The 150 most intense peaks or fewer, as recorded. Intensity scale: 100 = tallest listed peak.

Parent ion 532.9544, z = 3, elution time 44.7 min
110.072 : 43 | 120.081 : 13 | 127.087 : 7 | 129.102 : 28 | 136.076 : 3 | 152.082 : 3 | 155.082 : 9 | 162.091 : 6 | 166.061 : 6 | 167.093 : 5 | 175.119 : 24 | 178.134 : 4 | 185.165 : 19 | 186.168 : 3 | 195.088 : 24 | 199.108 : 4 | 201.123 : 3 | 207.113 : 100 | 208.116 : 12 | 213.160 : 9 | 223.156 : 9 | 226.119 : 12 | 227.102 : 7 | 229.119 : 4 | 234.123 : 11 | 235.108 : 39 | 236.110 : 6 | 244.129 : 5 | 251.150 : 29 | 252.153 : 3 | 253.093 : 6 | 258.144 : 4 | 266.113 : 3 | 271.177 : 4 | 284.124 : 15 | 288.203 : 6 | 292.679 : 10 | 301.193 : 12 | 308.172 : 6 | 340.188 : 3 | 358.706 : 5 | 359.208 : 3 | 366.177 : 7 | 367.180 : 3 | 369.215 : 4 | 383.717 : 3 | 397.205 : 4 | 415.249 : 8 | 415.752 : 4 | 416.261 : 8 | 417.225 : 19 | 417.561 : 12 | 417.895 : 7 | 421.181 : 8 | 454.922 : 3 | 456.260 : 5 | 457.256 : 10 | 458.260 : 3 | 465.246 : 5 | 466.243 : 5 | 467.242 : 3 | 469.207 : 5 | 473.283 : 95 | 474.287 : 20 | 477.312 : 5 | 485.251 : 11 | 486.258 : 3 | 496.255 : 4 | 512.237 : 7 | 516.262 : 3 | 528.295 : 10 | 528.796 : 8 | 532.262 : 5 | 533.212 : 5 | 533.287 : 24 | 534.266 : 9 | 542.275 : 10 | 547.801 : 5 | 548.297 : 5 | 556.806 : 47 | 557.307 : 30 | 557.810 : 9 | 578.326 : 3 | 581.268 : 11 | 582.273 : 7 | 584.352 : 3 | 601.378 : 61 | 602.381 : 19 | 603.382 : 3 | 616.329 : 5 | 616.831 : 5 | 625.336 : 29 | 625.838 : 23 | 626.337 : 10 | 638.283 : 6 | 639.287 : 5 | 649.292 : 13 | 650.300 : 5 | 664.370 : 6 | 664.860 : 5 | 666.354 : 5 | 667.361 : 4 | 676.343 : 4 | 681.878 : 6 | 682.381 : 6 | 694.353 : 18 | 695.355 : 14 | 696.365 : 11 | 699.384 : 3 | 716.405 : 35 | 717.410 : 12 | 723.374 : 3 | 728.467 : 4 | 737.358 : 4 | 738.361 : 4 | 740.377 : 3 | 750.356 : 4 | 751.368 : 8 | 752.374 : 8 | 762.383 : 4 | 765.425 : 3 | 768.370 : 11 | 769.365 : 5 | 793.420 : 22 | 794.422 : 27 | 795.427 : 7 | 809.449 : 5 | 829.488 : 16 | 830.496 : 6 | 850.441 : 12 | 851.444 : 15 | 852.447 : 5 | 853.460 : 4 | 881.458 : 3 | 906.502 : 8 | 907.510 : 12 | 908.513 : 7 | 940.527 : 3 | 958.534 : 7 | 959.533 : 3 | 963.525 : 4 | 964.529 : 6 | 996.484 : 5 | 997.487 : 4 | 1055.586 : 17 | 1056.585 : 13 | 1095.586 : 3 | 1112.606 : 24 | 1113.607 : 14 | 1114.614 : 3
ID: SFLHGPELDKGQLR (confident)
Precursor error: -0.4 ppm
Matched intensity: 70%
Bond coverage: 12 of 13
Taxon: Homo sapiens
Observed mass: 1595.841 Da
Assigned peaks: 110.072 = imm. H, 120.081 = imm. F, 127.087 = internal GP-CO, 155.082 = internal GP, 167.093 = internal HG-CO, 175.119 = y1, 195.088 = internal HG, 199.108 = internal PE-CO, 201.123 = internal LD-CO, 207.113 = a2, 208.116 = a2 isotope, 223.156 = internal LH-CO, 227.102 = internal PE, 229.119 = internal LD, 234.123 = b4-H2O^2+, 235.108 = b2, 236.110 = b2 isotope, 244.129 = internal DK, 251.150 = internal LH, 252.153 = internal LH isotope, 266.113 = internal GPE-H2O, 271.177 = y2-NH3, 284.124 = internal GPE, 288.203 = y2, 292.679 = y5-NH3^2+, 301.193 = y5^2+, 308.172 = internal LHG, 340.188 = internal PEL, 358.706 = y6^2+, 359.208 = y6^2+ isotope, 397.205 = internal GPEL, 415.249 = y7^2+, 415.752 = y7^2+ isotope, 416.261 = y3, 417.225 = y11^3+, 417.561 = y11^3+ isotope, 417.895 = y11^3+ 2nd isotope, 421.181 = internal HGPE, 454.922 = y12^3+, 456.260 = y4-NH3, 457.256 = a4, 458.260 = a4 isotope, 473.283 = y4, 474.287 = y4 isotope, 485.251 = b4, 486.258 = internal ELDK, 528.295 = y9^2+, 528.796 = y9^2+ isotope, 542.275 = b5, 547.801 = y10-H2O^2+, 548.297 = y10-NH3^2+, 556.806 = y10^2+, 557.307 = y10^2+ isotope, 557.810 = y10^2+ 2nd isotope, 584.352 = y5-NH3, 601.378 = y5, 602.381 = y5 isotope, 603.382 = y5 2nd isotope, 616.329 = y11-H2O^2+, 616.831 = y11-H2O^2+ isotope, 625.336 = y11^2+, 625.838 = y11^2+ isotope, 626.337 = y11^2+ 2nd isotope, 681.878 = y12^2+, 682.381 = y12^2+ isotope, 699.384 = y6-NH3, 716.405 = y6, 717.410 = y6 isotope, 740.377 = a7, 750.356 = b7-H2O, 768.370 = b7, 829.488 = y7, 830.496 = y7 isotope, 853.460 = a8, 881.458 = b8, 940.527 = y8-H2O, 958.534 = y8, 959.533 = y8 isotope, 996.484 = b9, 997.487 = b9 isotope, 1055.586 = y9, 1056.585 = y9 isotope, 1095.586 = y10-NH3, 1112.606 = y10, 1113.607 = y10 isotope, 1114.614 = y10 2nd isotope

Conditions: The analysed material came from Homo sapiens. The digesting enzyme was trypsin. The fragmentation method was HCD.